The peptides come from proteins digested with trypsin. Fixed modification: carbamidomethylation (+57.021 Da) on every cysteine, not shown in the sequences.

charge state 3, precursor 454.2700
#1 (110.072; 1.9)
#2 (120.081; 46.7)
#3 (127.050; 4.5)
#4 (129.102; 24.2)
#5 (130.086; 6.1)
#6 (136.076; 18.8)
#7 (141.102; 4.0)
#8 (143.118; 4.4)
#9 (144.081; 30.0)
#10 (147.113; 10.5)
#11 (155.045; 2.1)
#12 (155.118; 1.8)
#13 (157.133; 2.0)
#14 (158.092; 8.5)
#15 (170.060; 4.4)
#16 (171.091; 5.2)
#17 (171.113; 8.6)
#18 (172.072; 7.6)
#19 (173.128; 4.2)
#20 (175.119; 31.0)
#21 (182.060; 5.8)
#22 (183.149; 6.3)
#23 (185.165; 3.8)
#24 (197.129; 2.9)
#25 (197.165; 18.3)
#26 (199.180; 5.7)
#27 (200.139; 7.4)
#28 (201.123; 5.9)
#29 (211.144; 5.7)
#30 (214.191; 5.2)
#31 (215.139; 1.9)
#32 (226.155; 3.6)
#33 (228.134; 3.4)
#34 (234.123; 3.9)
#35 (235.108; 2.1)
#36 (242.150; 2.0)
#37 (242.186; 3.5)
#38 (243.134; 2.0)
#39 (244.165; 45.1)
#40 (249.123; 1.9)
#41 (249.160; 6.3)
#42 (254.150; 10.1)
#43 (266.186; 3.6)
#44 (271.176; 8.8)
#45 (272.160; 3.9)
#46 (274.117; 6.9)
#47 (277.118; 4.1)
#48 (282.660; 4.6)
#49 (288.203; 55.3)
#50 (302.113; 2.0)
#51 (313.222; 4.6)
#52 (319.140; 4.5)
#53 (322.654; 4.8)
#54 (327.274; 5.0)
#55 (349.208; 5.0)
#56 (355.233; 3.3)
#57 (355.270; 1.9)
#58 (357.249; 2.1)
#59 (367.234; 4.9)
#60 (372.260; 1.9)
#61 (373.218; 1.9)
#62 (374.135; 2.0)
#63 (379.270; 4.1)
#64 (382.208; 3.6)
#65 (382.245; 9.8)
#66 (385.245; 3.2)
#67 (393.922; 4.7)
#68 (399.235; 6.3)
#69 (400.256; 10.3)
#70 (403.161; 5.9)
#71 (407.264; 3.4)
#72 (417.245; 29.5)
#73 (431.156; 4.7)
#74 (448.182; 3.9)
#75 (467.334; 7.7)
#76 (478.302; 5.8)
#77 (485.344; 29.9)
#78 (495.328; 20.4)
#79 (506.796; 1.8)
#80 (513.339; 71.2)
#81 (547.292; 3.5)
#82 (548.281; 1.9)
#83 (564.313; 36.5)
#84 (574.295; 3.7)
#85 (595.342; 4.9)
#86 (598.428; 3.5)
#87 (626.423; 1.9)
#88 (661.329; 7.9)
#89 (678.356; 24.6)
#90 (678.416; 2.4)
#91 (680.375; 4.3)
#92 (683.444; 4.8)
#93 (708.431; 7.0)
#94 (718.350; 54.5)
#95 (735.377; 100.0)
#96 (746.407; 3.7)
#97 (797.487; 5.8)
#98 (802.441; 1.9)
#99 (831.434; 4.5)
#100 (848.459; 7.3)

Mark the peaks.
y1 175.119, y2 288.203, y3 417.245, y4 564.313, y4^2 282.660, y5 678.356, y6 735.377, y7 848.459, b2 242.186, b3 313.222, b4 400.256, b5 513.339, b6 626.423, b7 683.444, b8 797.487, y1-NH3 158.092, y2-NH3 271.176, y3-H2O 399.235, y4-NH3 547.292, y5-NH3 661.329, y6-NH3 718.350, y7-NH3 831.434, b4-H2O 382.245, b5-H2O 495.328, a2 214.191, a4 372.260, a5 485.344, a6 598.428, IG-CO internal 143.118, IG internal 171.113, GN internal 172.072, SI-CO internal 173.128, SI internal 201.123, EL-CO internal 215.139, EL internal 243.134, FE-CO internal 249.123, IAS-H2O internal 254.150, IAS internal 272.160, FE internal 277.118, GNF internal 319.140, IASI internal 385.245, GNFE internal 448.182, immonium F 120.081

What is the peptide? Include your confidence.
KIASIIGNFELR
Probability correct: 99%
Competing matches: nothing close

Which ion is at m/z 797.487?
The m/z 797.487 peak is b8, meaning the first 8 residues (KIASIIGN), charge 1+.

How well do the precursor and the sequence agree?
Theory gives m/z 454.2698; the error is then +0.5 ppm.

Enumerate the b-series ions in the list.
b2, b3, b4, b5, b6, b7 and b8.